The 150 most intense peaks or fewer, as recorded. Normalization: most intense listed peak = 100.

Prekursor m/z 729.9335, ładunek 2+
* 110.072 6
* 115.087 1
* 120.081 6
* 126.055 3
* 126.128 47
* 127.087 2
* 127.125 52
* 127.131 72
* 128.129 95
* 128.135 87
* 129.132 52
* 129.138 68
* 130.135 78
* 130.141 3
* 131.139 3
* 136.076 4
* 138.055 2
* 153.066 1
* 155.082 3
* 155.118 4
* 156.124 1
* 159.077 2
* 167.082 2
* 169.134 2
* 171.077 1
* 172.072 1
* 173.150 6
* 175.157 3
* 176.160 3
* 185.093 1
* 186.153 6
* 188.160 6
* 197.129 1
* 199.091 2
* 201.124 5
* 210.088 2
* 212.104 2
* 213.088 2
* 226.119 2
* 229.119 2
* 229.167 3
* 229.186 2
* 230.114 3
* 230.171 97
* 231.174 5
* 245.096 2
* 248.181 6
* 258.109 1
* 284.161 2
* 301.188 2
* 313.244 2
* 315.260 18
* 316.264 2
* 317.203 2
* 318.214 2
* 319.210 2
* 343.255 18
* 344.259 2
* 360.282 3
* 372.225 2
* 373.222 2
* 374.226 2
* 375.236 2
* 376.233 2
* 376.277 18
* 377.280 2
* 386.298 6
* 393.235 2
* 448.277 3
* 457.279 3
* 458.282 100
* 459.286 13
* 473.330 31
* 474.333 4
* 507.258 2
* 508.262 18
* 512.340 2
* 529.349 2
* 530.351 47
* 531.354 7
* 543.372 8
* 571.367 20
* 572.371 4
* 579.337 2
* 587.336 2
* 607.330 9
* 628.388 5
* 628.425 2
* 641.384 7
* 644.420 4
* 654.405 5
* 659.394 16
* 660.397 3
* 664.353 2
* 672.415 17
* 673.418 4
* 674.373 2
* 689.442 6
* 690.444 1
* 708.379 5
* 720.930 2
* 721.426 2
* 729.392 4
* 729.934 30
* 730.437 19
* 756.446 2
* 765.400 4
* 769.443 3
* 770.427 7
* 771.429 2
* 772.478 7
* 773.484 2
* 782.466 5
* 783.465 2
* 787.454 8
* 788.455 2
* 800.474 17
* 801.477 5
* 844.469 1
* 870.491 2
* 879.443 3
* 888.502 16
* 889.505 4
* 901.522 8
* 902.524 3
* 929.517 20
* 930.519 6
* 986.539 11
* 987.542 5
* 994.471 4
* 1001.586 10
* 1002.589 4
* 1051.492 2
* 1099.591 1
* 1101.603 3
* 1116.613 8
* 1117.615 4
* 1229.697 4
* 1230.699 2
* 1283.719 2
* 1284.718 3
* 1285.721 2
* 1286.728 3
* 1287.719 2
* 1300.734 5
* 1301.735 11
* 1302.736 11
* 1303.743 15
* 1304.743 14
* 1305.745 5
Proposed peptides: {"(+229.16)-LN(+0.98)ITQEGPK(+229.16)": 0.99}
Elemental formula: C59[13C]8H113N13[15N]2O20
Error: +2.0 ppm
Species: Mus musculus
Measured neutral mass: 1457.852 Da
Stretches of unproven order: none
Explained peaks: 126.13 reporter | 127.09 int GP-CO | 127.13 reporter | 127.13 reporter | 128.13 reporter | 128.14 reporter | 129.13 reporter | 129.14 reporter | 130.14 reporter | 130.14 reporter | 131.14 reporter | 155.08 int GP | 201.12 int N(+0.98)I-CO | 212.10 int TQ-H2O | 229.12 int N(+0.98)I | 230.11 int TQ | 230.17 cleaved tag | 231.17 cleaved tag isotope | 258.11 int QE | 315.26 a1 | 316.26 a1 isotope | 343.26 b1 | 344.26 b1 isotope | 376.28 y1 | 377.28 y1 isotope | 458.28 b2 | 459.29 b2 isotope | 473.33 y2 | 474.33 y2 isotope | 512.34 y3-H2O | 530.35 y3 | 531.35 y3 isotope | 543.37 a3 | 571.37 b3 | 572.37 b3 isotope | 641.38 y4-H2O | 644.42 a4 | 654.41 b4-H2O | 659.39 y4 | 660.40 y4 isotope | 672.42 b4 | 673.42 b4 isotope | 720.93 precursor-H2O²⁺ | 721.43 precursor-NH3²⁺ | 729.93 precursor²⁺ | 730.44 precursor²⁺ isotope | 769.44 y5-H2O | 770.43 y5-NH3 | 771.43 y5-NH3 isotope | 772.48 a5 | 773.48 a5 isotope | 782.47 b5-H2O | 783.47 b5-H2O isotope | 787.45 y5 | 788.46 y5 isotope | 800.47 b5 | 801.48 b5 isotope | 870.49 y6-H2O | 888.50 y6 | 889.51 y6 isotope | 901.52 a6 | 902.52 a6 isotope | 929.52 b6 | 930.52 b6 isotope | 986.54 b7 | 987.54 b7 isotope | 1001.59 y7 | 1002.59 y7 isotope | 1099.59 y8-NH3 | 1116.61 y8 | 1117.62 y8 isotope

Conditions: The biological source of the sample is Mus musculus. Experimental condition: strain: C57BL/6J; material: pancreatic islets.